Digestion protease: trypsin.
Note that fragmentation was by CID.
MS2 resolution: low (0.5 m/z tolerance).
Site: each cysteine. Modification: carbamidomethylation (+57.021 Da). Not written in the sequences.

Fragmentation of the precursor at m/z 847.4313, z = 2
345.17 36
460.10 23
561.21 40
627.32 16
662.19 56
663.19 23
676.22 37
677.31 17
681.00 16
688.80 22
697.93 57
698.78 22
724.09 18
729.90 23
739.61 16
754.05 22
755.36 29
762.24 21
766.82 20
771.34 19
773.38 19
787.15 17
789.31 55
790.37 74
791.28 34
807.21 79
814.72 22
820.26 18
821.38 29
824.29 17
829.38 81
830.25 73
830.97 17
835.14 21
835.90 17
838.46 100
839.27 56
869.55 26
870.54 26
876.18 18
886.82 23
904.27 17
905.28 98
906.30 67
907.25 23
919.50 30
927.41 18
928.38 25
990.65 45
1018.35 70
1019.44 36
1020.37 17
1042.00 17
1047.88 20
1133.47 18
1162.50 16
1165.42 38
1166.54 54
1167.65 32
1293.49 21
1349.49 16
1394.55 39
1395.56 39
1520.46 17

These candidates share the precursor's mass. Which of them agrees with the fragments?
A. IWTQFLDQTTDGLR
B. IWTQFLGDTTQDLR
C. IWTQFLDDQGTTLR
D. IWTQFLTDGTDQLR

A, that is, IWTQFLDQTTDGLR. Matched fragment ions of the b and y series: 16 for A, 9 for B, 12 for C and 9 for D.

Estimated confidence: 99%
Peak annotations: y3 (345.17), y4 (460.10), y5 (561.21), y6 (662.19), y6 iso1 (663.19), b5 (676.22), b5 iso1 (677.31), y12 2+ (697.93), b6-H2O (771.34), b6 (789.31), y7 (790.37), y7 iso1 (791.28), parent-H2O 2+ (838.46), b7 (904.27), y8 (905.28), y8 iso1 (906.30), y9 (1018.35), y9 iso1 (1019.44), b9 (1133.47), y10 (1165.42), y11 (1293.49), b11 (1349.49), y12 (1394.55), y12 iso1 (1395.56)